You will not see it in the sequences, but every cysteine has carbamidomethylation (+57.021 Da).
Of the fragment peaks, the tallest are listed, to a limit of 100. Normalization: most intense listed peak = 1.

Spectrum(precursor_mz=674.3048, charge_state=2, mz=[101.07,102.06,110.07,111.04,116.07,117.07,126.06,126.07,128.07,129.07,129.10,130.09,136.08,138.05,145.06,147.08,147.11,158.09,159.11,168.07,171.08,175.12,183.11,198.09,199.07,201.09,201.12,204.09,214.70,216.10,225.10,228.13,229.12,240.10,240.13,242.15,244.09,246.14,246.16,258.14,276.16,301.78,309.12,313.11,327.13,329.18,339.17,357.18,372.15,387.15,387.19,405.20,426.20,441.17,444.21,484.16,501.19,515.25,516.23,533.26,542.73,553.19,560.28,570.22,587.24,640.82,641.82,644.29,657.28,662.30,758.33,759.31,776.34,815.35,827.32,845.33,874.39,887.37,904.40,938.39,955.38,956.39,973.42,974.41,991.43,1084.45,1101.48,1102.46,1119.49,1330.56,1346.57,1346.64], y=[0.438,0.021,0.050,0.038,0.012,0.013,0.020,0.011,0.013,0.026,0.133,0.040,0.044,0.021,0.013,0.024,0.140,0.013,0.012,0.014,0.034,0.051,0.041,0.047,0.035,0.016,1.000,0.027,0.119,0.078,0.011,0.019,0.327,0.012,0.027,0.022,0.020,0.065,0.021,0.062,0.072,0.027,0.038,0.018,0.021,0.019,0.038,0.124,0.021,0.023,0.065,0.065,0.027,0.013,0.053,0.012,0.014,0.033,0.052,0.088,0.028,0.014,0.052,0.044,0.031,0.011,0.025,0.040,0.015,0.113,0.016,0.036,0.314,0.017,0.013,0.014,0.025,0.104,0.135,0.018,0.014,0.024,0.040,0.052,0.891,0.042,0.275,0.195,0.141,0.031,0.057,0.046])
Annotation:
- a2, 201.12
- y8, 991.43
- immonium Q, 101.07
- b2, 229.12
- y6, 776.34
- y9-H2O, 1101.48
- y9-NH3, 1102.46
- y9, 1119.49
- y1, 147.11
- y7, 904.40
- y1-H2O, 129.10
- b3, 357.18
- y5, 662.30
- y7-NH3, 887.37
- y4, 533.26
- internal QS, 216.10
- y2, 276.16
- y3-H2O, 387.19
- y3, 405.20
- y2-H2O, 258.14
- b4, 444.21
- y8-NH3, 974.41
- y4-NH3, 516.23
- internal QS-H2O, 198.09
- y8-H2O, 973.42
- y5-H2O, 644.29
- y1-NH3, 130.09
- b3-H2O, 339.17
- y6-NH3, 759.31
- y4-H2O, 515.25
- b4-H2O, 426.20
- internal EQE, 387.15
- internal LQ, 242.15
- internal QNE, 372.15
- immonium E, 102.06
- internal NE, 244.09
- a3, 329.18
- b7, 815.35
- y6-H2O, 758.33
- internal NEQE, 501.19
Peptide call: DLQSQNEQEEK (99%)
Modifications: none
Formula: C53H86N16O25
Calculated mass: 1346.5950 Da
Error: +0.0 ppm
Intensity explained: 79%
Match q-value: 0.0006
Precursor neutral mass: 1346.595 Da
Residues whose order the peaks leave open: D1-L2

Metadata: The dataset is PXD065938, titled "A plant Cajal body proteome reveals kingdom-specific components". The origin of the sample is Nicotiana benthamiana. Protease used: trypsin. Where isotope peaks gave a fragment's charge, it was converted to its singly charged m/z.